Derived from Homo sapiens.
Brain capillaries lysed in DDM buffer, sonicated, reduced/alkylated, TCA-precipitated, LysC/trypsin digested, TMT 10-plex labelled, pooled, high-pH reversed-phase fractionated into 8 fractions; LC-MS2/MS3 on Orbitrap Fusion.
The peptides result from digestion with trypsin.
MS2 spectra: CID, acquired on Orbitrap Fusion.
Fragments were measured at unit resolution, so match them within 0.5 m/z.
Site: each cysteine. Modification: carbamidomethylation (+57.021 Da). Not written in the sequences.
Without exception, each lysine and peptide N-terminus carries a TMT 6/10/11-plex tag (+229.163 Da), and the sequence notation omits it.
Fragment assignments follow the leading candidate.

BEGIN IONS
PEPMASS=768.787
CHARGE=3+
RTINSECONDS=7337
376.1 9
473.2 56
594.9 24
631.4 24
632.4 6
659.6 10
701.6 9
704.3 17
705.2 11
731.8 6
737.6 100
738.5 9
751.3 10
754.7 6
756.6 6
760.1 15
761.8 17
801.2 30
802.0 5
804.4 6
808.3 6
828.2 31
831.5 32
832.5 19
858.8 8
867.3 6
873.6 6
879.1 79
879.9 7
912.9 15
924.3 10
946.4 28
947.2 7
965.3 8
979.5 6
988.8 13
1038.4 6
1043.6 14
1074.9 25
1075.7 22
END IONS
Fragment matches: 376.1 [y1 +K], 631.4 [y4 +AAL], 831.5 [y6 +LS], 1043.6 [y8 +PD], 751.3 [y10++ +TK], 801.2 [y11++ +V], 858.8 [y12++ +D], 924.3 [y13++ +M], 988.8 [y14++ +E], 659.6 [y14+++], 704.3 [b4], 737.6 [b9++], 965.3 [b14++], 979.5 [y14-H2O++], 632.4 [y4 iso1], 832.5 [y6 iso1]
Top hit: VEMDVTKPDLSAALK
How sure: 99%
Mods: only the fixed ones; Formula: C94[13C]12H181N20[15N]3O30S; Monoisotopic mass: 2303.3379 Da; Matched intensity: 43%; Backbone bonds with an ion: 9 of 14; Protein's organism: Homo sapiens; Termini: one end was not made by the enzyme